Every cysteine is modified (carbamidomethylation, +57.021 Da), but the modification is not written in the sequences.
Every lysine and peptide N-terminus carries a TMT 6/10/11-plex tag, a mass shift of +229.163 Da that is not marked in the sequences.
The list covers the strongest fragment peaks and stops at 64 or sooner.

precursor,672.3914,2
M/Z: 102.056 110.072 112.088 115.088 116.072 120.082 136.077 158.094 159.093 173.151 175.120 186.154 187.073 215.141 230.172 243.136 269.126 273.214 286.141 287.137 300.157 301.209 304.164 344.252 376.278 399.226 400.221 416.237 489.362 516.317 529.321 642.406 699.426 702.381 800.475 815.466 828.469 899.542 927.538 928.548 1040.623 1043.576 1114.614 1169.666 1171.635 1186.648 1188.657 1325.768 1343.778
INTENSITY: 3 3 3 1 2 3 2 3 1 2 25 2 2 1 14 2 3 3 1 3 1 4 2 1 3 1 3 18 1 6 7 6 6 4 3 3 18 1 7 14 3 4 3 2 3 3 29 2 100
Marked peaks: 175.120 [y1], 304.164 [y2], 516.317 [y4], 702.381 [y6], 815.466 [y7], 928.548 [y8], 1043.576 [y9], 301.209 [b1], 416.237 [b2], 529.321 [b3], 642.406 [b4], 699.426 [b5], 828.469 [b6], 927.538 [b7], 1040.623 [b8], 1169.666 [b9], 158.094 [y1-NH3], 287.137 [y2-NH3], 400.221 [y3-NH3], 273.214 [a1], 800.475 [a6], 899.542 [a7], 1343.778 [precursor], 187.073 [int. GE], 215.141 [int. LE-CO], 243.136 [int. LE], 286.141 [int. GEV], 300.157 [int. LGE], 399.226 [int. DLLG], 102.056 [immonium E], 112.088 [immonium R-NH3], 230.172 [whole tag]
Peptide: ADLLGEVLER
Confidence: high, 99%
Elemental formula: C56[13C]4H103N14[15N]O19; Monoisotopic mass: 1342.7659 Da; Precursor mass error: +1.7 ppm; Intensity explained: 81%; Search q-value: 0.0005; Source protein: Chaperone SurA (surA, Q0KEA9); Protein positions: 118-127; Organism: Cupriavidus necator; Precursor neutral mass: 1342.768 Da

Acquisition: Source species: Cupriavidus necator H16. Conditions of this sample: strain: H16; material: cells. Protease: trypsin. These spectra were measured on Q Exactive. Charge deconvolution was applied to those fragments whose charge was readable.